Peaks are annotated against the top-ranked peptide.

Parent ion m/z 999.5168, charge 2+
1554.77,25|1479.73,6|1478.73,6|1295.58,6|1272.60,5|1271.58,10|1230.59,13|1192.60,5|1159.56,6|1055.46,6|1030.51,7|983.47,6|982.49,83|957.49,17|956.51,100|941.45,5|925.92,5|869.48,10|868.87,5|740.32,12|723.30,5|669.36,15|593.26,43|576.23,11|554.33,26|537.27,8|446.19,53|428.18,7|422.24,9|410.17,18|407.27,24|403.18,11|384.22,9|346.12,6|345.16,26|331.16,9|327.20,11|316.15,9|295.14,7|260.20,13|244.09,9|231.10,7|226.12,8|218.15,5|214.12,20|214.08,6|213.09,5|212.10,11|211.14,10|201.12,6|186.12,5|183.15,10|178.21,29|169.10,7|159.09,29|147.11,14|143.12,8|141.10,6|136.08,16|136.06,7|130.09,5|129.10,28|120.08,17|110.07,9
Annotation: nothing assigned
Sequences that fit: no reliable match
Neutral mass: 1997.019 Da

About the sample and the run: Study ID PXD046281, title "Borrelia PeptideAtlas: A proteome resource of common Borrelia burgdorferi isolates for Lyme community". Sampled organism(s): Borreliella burgdorferi. Sample details: run type: fraction series; strain: B31-5A4; extract: total proteome, high pH reversed-phase fractionation; fraction: fraction 3.